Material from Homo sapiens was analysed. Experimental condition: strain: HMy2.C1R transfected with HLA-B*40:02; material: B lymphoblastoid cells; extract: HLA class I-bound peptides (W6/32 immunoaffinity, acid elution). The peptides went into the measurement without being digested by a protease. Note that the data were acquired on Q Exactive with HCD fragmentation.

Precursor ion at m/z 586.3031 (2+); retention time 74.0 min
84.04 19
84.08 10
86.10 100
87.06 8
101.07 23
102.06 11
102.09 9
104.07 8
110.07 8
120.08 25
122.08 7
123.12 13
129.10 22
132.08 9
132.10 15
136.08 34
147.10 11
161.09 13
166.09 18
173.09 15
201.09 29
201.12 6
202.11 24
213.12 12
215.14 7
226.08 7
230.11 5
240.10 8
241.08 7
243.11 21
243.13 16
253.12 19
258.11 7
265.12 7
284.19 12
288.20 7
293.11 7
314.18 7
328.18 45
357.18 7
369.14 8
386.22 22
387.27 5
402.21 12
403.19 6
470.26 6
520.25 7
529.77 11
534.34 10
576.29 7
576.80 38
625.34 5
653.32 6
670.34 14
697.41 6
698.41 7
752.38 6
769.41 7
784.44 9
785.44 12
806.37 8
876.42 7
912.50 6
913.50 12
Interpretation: AELENLVNQAA
Estimated confidence: almost certain
Mods: none; Formula: C49H82N14O19; Precursor error: +3.1 ppm; Share of listed intensity explained: 31%; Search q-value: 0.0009; From protein: ATP-dependent zinc metalloprotease YME1L1 (YME1L1, Q96TA2); Neutral mass: 1170.592 Da; Residues the ladder does not order: A1-E2, L3-L6, N8-Q9
Peak identities:
161.09  y2
403.19  y4
201.09  b2
670.34  b6
769.41  b7
653.32  b6-NH3
752.38  b7-NH3
173.09  a2
357.18  internal LEN
470.26  internal LENL
84.04  imm. E-H2O
86.10  imm. L/I
87.06  imm. N
101.07  imm. Q
102.06  imm. E
Probable second peptide in the scan: QEQSYFVRL [z=2] - y1 132.10, b2 258.11, y2 288.20, y3 387.27, y4 534.34, y6 784.44, y7 912.50